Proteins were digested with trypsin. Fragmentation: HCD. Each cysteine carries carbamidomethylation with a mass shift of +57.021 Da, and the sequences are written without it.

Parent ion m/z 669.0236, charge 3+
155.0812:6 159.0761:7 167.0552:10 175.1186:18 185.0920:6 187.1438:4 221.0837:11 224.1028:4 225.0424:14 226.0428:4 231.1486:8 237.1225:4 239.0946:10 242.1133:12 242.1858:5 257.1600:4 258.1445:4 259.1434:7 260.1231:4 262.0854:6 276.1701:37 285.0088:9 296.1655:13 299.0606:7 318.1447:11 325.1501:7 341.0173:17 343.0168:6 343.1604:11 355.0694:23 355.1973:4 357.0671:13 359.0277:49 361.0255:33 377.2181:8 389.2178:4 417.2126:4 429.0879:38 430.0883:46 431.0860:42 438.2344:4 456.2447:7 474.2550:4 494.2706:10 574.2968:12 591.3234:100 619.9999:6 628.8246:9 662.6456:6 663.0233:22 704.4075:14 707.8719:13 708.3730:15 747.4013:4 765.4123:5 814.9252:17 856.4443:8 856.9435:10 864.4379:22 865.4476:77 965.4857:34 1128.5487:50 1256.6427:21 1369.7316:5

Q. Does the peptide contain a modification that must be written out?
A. No, none.

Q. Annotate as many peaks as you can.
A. 155.0812 internal-PG | 159.0761 internal-TG | 175.1186 y1 | 242.1133 internal-TGT-H2O | 242.1858 internal-LK | 257.1600 y2-NH3 | 259.1434 b2-NH3 | 260.1231 internal-TGT | 262.0854 internal-TC | 276.1701 b2 | 296.1655 y5++ | 318.1447 internal-PGY | 377.2181 b3 | 417.2126 b4-NH3 | 494.2706 y4 | 574.2968 y5-NH3 | 591.3234 y5 | 619.9999 y16+++ | 628.8246 y10++ | 663.0233 precursor-H2O+++ | 704.4075 y6 | 707.8719 b12++ | 708.3730 b12++ 13C | 814.9252 y14++ | 856.4443 y15-H2O++ | 856.9435 y15-NH3++ | 864.4379 y7 | 865.4476 y15++ | 965.4857 y8 | 1128.5487 y9 | 1256.6427 y10 | 1369.7316 y11

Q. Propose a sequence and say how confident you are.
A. FKTGTTLKYTCLPGYVR (prob. 0.99)